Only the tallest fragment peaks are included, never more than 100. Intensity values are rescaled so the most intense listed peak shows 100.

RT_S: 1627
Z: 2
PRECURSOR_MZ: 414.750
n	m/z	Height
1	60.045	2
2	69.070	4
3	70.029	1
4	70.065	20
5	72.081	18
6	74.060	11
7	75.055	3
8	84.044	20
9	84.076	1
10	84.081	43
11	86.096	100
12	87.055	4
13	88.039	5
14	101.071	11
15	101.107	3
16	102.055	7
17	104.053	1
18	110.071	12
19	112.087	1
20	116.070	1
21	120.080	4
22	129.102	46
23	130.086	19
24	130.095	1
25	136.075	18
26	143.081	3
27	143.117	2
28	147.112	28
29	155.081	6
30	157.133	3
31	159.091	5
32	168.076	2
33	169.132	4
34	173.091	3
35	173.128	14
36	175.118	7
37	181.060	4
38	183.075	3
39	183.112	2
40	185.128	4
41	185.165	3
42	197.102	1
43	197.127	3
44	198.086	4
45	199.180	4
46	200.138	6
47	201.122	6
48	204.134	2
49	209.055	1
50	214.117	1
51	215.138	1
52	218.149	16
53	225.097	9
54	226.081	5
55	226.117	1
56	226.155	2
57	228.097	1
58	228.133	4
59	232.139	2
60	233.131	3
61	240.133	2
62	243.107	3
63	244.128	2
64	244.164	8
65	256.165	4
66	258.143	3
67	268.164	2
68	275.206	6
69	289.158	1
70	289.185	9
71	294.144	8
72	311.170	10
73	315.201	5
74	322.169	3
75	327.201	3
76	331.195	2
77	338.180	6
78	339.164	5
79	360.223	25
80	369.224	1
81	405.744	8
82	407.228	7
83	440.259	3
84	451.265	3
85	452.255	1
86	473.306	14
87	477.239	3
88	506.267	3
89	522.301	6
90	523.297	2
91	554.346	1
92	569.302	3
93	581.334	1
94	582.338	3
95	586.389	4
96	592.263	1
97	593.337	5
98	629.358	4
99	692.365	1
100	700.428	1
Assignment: QNIIAAAK
Probability: 0.99
Formula: C36H65N11O11
Matched intensity: 60%
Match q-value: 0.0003
Protein: TLN (MEDL_3174, A0A8S3Q0V7)
Location: 592-599
Measured neutral mass: 827.485 Da
Labelled peaks: 147.112 -> y1, 218.149 -> y2, 289.185 -> y3, 360.223 -> y4, 473.306 -> y5, 586.389 -> y6, 700.428 -> y7, 243.107 -> b2, 129.102 -> y1-H2O, 130.086 -> y1-NH3, 200.138 -> y2-H2O, 201.122 -> y2-NH3, 225.097 -> b2-H2O, 226.081 -> b2-NH3, 338.180 -> b3-H2O, 339.164 -> b3-NH3, 451.265 -> b4-H2O, 522.301 -> b5-H2O, 593.337 -> b6-H2O, 101.071 -> a1, 405.744 -> precursor-H2O(2+), 143.081 -> int. AA, 157.133 -> int. IA-CO, 185.128 -> int. IA, 214.117 -> int. AAA, 228.133 -> int. NI, 256.165 -> int. IAA, 327.201 -> int. IAAA, 84.044 -> immonium Q-NH3, 84.081 -> immonium K-NH3, 86.096 -> immonium L/I, 87.055 -> immonium N, 101.107 -> immonium K

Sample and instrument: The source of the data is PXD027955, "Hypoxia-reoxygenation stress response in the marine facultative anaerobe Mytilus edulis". Taxonomy: Mytilus edulis. Experimental condition: material: digestive gland mitochondria; extract: phosphoprotein enrichment; treatment: hypoxia-reoxygenation (10 min anoxia, 15 min reoxygenation). Cleavage enzyme: trypsin. Mass spectrometer: Q Exactive.